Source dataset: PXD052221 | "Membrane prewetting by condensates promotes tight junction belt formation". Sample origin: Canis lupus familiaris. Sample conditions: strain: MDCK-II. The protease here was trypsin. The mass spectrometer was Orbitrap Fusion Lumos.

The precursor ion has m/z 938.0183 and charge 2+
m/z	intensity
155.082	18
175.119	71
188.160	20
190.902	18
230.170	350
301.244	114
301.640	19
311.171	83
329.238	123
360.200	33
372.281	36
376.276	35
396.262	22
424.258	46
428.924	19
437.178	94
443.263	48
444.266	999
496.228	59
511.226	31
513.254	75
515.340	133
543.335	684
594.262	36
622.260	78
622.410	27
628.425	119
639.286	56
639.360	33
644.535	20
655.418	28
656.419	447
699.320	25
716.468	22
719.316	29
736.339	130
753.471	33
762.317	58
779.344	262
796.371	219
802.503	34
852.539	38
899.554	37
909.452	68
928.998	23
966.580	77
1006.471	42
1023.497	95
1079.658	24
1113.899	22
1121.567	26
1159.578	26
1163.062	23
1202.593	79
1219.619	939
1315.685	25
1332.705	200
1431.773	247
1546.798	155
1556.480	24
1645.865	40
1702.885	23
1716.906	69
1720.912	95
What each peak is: 155.08 is PG internal, 175.12 is y1, 230.17 is intact tag, 301.24 is a1, 311.17 is PVN internal, 329.24 is b1, 360.20 is y3, 424.26 is IPVN internal, 437.18 is PGEH[+15.9949] internal, 444.27 is b2, 496.23 is y4-NH3, 513.25 is y4, 515.34 is a3, 543.34 is b3, 622.26 is PGEH[+15.9949]GQ internal, 628.43 is a4, 656.42 is b4, 699.32 is y6, 753.47 is b5, 779.34 is y7-NH3, 796.37 is y7, 852.54 is b6, 909.45 is y8, 966.58 is b7, 1006.47 is y9-NH3, 1023.50 is y9, 1079.66 is b8, 1202.59 is y11-NH3, 1219.62 is y11, 1315.69 is y12-NH3, 1332.71 is y12, 1431.77 is y13, 1546.80 is y14
Peptide: [+229.1629]-VDVIPVNLPGEH[+15.9949]GQR [0.90]
Molecular formula: C79[13C]4H136N23[15N]O25
Calculated mass: 1874.0213 Da
Explained intensity: 84%
Cleavages seen: 12 of 14
Precursor neutral mass: 1874.022 Da
Order not shown by the fragments: G10-E11, G13-Q14